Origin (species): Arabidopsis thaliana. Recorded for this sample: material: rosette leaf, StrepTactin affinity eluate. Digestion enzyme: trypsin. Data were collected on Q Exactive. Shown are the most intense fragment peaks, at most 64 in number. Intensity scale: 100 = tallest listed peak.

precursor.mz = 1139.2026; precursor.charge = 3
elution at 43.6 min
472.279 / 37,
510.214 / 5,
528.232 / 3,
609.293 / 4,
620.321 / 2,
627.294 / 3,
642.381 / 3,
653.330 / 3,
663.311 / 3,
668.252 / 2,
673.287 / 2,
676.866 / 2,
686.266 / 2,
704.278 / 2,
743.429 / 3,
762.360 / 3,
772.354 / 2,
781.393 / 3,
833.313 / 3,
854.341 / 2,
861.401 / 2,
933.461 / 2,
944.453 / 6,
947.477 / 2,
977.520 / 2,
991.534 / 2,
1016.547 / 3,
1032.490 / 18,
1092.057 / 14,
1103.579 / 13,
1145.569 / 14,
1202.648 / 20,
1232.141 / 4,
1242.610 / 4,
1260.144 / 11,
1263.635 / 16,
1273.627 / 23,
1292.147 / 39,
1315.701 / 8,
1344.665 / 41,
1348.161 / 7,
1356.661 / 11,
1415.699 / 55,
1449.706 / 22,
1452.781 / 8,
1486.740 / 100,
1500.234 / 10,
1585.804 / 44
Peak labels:
472.279 → y4
642.381 → y6 +GI
743.429 → y7 +T
1016.547 → y9 +SW
1103.579 → y10 +S
1202.648 → y11 +V
1452.781 → y13 +HI
1092.057 → y19++
1263.635 → y22++ +PM[Oxidation]V
1292.147 → y23++ +G
1356.661 → y24++ +E
1449.706 → y26++ +GE
1500.234 → y27++ +T
704.278 → b7
833.313 → b8 +E
1260.144 → y23-CH4SO++
1348.161 → y24-NH3++
686.266 → b7-H2O
Putative peptide: AESETGEEGPM[Oxidation]VTE[Carbamidomethyl]SDIQHIVSSWTGIPVEK
ID confidence: very low
Close rivals: AESETGEEGPM[Oxidation]VTESD[Carbamidomethyl]IQHIVSSWTGIPVEK - very low
The fragments leave the site open.
Neutral mass: 3414.586 Da